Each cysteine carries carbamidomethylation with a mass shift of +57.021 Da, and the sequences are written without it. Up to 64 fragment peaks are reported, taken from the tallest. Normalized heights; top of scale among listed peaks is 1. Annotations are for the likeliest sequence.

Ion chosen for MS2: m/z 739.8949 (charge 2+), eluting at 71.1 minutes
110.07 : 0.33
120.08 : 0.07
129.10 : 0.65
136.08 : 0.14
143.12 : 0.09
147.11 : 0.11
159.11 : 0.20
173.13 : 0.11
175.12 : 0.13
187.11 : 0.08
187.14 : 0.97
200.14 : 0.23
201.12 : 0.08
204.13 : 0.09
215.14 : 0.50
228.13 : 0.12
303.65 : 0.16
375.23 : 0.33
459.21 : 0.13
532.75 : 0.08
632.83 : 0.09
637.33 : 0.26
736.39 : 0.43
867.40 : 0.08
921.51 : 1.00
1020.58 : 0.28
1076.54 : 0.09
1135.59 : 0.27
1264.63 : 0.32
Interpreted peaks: 175.12 y_1 +R | 375.23 y_3 +VT | 637.33 y_5 +FD | 736.39 y_6 +V | 921.51 y_8 +GK | 1020.58 y_9 +V | 632.83 y_11^2+ +ED | 215.14 b_2 +TL | 459.21 b_4 +ED | 187.14 a_2 | 173.13 int. VT-CO | 201.12 int. VT | 120.08 imm(F)
Rank 1: TLEDVGKVFDVTR (99%)
Elemental formula: C65H107N17O22
Theoretical neutral mass: 1477.7777 Da
Precursor error: -1.6 ppm
Explained intensity: 59%
Protein match: RNA polymerase sigma factor SigA (sigA, O33662)
Taxon: Streptococcus mutans
Measured neutral mass: 1477.775 Da

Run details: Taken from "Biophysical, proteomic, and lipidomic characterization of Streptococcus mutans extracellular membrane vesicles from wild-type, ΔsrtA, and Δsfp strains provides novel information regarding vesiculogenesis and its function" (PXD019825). Species: Streptococcus mutans serotype C. Sample conditions: material: cytoplasmic membrane; medium: Terleckyj defined medium; genotype: srtA deletion. Enzymatic digestion was performed using trypsin. Instrument of acquisition: Q Exactive HF.